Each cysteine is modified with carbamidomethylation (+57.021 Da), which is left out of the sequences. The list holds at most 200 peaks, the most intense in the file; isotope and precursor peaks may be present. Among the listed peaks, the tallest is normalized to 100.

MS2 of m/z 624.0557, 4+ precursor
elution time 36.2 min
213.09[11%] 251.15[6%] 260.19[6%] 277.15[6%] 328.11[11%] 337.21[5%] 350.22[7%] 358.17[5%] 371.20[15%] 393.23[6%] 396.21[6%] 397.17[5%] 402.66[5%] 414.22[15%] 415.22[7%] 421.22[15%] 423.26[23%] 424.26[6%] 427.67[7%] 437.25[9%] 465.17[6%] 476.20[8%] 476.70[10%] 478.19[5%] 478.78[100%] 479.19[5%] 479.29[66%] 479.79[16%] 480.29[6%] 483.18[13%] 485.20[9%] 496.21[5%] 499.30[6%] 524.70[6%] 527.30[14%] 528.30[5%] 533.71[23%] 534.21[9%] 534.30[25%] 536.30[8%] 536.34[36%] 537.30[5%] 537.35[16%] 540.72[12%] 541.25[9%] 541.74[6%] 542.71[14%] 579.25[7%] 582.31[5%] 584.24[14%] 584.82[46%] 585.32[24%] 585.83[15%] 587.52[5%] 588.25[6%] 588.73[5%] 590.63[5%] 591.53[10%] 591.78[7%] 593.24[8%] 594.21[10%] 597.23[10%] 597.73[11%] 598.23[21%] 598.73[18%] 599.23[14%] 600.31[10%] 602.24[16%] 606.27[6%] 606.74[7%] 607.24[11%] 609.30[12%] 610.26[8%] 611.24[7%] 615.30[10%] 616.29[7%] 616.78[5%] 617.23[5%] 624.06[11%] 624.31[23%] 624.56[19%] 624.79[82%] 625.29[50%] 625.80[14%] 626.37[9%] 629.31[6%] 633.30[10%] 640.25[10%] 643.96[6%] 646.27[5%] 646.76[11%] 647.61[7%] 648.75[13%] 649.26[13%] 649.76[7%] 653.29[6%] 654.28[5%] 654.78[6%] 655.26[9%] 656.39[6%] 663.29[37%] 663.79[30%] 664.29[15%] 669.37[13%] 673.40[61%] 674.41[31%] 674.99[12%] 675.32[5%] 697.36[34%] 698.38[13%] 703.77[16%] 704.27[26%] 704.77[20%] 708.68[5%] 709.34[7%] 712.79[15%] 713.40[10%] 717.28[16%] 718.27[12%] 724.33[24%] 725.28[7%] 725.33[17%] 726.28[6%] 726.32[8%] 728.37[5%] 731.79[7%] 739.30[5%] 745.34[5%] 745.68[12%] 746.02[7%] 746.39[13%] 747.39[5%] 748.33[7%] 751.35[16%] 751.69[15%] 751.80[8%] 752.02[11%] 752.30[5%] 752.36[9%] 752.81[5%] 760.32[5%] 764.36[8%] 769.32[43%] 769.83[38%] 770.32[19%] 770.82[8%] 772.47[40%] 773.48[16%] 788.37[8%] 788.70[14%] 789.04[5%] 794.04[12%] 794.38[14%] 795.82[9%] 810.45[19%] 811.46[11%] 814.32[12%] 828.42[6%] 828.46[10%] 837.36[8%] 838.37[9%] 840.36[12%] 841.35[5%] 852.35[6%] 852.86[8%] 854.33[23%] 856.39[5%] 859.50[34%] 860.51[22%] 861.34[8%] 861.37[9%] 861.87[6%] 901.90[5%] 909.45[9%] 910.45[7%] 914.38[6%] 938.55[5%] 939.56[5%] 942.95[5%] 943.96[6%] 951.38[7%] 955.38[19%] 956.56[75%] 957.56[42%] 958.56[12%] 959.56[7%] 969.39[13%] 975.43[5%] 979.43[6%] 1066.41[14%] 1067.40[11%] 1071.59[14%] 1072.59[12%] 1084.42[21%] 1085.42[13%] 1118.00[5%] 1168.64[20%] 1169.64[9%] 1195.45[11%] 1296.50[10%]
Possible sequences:
1. LQ(+0.98)EAHDEKEEDPDPSVHLYLK	low
2. LQEAHDEKEEDPDPSVHLYLK isolated at M+1	very low
A deamidated peptide is hard to tell from a heavier isotope of the unmodified one.
Protein: Vitellogenin domain-containing protein (XAT740_LOCUS35819, A0A815NMY1); Position in protein: 762-782
What each peak is (first sequence): y8 2+ 478.78, y8 956.56, y8 2+ M+1 479.29, y5 673.40, y10 2+ 584.82, b13 2+ 769.32, y8 M+1 957.56, y6 772.47, b13 2+ M+1 769.83, b11 2+ 663.29, y4 536.34, y7 859.50, y5 M+1 674.41, b11 2+ M+1 663.79, internal PSVHL 534.30, y10 2+ M+1 585.32, y3 423.26, parent 4+ M+1 624.31, y7 M+1 860.51, y10 1168.64, parent 4+ M+2 624.56, b13 2+ M+2 770.32, y4 M+1 537.35, y8 2+ M+2 479.79, y6 M+1 773.48, b11 2+ M+2 664.29, internal PSVH 421.22, internal HLY 414.22, y10 2+ M+2 585.83, y9 1071.59, y20 3+ M+1 794.38, y9-H2O 2+ 527.30, y8 M+2 958.56, y20 3+ 794.04, y9 M+1 1072.59, b19 3+ M+1 745.68, parent 4+ 624.06, internal DPD 328.11, internal PDPSVH 633.30, y10 M+1 1169.64, b15 2+ 861.37, b9 2+ 541.25, internal SVHL 437.25, y9 2+ 536.30, b15-NH3 2+ 852.86, b13 2+ M+3 770.82, internal VHL 350.22, y8 M+3 959.56, internal HLY M+1 415.22, b17 3+ 653.29, y3 M+1 424.26, b15-H2O 2+ 852.35, b11-H2O 2+ M+1 654.78, b17 2+ 979.43, y5-NH3 656.39, y8 2+ M+3 480.29, y2 260.19, b15 2+ M+1 861.87, y5 2+ 337.21, b11-H2O 2+ 654.28, internal PDPS 397.17, b19 3+ 745.34, y8-H2O 938.55, b13-H2O 2+ 760.32, b16-H2O 2+ 901.90

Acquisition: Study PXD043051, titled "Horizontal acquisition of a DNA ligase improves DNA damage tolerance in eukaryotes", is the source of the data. The sample was obtained from Adineta vaga. The sample: material: whole animal soluble protein extract. Proteins were proteolysed with trypsin. Note that the instrument was timsTOF Pro.